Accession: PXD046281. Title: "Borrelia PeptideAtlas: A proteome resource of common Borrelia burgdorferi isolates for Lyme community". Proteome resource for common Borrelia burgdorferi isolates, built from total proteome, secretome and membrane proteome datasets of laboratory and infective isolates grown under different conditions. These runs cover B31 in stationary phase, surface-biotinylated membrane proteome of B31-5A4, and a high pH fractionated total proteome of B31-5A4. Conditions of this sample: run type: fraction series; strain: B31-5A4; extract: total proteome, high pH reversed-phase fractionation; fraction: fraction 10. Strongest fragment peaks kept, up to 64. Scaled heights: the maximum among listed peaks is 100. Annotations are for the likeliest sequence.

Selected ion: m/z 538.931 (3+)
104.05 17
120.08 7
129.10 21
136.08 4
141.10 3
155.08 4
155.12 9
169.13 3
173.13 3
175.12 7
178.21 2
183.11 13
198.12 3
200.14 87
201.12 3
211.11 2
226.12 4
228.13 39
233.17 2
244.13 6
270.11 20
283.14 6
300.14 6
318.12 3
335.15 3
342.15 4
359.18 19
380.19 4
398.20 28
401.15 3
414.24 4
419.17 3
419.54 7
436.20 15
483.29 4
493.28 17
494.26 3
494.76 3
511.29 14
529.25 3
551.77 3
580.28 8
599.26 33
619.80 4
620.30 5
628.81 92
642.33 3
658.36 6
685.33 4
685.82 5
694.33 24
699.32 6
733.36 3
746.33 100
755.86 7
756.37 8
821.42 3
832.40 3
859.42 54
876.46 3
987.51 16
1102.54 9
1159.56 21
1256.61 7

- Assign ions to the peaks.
  y1 175.12, y2 335.15, y3 436.20, y4 599.26, y4++ 300.14, y5 746.33, y6 859.42, y7 987.51, y7++ 494.26, y8 1102.54, y8++ 551.77, y9 1159.56, y9++ 580.28, y10 1256.61, y10++ 628.81, y10+++ 419.54, y11++ 694.33, b2 228.13, b3 359.18, b7 756.37, y2-NH3 318.12, y3-NH3 419.17, y10-H2O++ 619.80, y11-H2O++ 685.33, b2-NH3 211.11, b3-NH3 342.15, a2 200.14, int(PG) 155.08, int(DK) 244.13, int(PGD) 270.11, int(PGDK) 398.20, int(MPGD) 401.15, int(GDKI) 414.24, int(PGDKI) 511.29, int(PGDKIF) 658.36, immonium M 104.05, immonium F 120.08, immonium Y 136.08, y7++ M+1 494.76, y10-H2O++ M+1 620.30, y11-H2O++ M+1 685.82

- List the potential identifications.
  NLMPGDKIFYTC(cam)R (confidence 99%)